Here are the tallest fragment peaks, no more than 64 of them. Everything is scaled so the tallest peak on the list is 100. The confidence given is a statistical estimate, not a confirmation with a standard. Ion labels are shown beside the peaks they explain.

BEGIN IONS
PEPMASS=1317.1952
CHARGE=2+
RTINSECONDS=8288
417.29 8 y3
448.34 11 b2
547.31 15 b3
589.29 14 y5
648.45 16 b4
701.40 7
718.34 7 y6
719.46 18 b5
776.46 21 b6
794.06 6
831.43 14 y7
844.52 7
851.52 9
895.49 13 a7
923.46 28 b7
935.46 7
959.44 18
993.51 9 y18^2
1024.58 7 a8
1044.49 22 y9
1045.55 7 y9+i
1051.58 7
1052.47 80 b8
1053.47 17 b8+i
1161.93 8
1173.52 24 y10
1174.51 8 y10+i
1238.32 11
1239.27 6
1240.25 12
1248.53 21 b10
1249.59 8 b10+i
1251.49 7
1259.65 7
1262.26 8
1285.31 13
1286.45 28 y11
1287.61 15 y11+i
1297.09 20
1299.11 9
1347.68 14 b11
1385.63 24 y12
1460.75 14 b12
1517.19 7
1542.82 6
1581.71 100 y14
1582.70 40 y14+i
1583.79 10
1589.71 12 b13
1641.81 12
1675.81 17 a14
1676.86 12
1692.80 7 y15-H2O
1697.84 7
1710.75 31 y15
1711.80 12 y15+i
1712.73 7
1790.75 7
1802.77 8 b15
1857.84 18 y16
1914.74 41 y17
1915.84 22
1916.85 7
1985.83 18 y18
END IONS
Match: [TMT6plex]-SMVTAGFEPVVIENVLEGDELR
Match probability: 0.99
Could also be: nothing close
Calculated monoisotopic mass: 2632.3621 Da
Share of listed intensity explained: 74%
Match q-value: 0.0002
Protein match: O-phosphoseryl-tRNA(Sec) selenium transferase (Sepsecs, Q6P6M7)
Protein positions: 178-199
Species: Mus musculus
Residues the ladder does not order: S1-M2, P9-V10, N14-V15, G18-D19, E20-R22

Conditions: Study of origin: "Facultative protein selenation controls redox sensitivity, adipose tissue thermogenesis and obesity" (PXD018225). Source organism: Mus musculus. Cleavage enzyme: trypsin. MS/MS on LTQ Orbitrap Velos, fragmentation by CID. Expect fragment mass errors of up to 0.5 m/z.